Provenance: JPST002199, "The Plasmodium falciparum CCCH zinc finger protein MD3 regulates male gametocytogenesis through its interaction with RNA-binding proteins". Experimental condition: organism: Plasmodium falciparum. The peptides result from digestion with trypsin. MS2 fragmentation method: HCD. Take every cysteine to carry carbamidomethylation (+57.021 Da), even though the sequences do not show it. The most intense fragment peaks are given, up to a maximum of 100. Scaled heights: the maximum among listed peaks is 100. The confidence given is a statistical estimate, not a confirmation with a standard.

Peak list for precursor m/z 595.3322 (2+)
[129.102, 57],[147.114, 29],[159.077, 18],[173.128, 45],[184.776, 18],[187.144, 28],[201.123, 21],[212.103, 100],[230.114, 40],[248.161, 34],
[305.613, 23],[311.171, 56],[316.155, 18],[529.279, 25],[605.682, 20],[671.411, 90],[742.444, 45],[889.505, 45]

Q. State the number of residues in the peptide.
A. Its length is 13 residues.

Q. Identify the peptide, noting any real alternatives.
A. ASAAFAPAAAITK (99%)

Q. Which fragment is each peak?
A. 212.103: b3-H2O; 671.411: y7; 129.102: y1-H2O; 311.171: int(APAA); 742.444: y8; 889.505: y9; 230.114: b3; 248.161: y2; 147.114: y1; 159.077: b2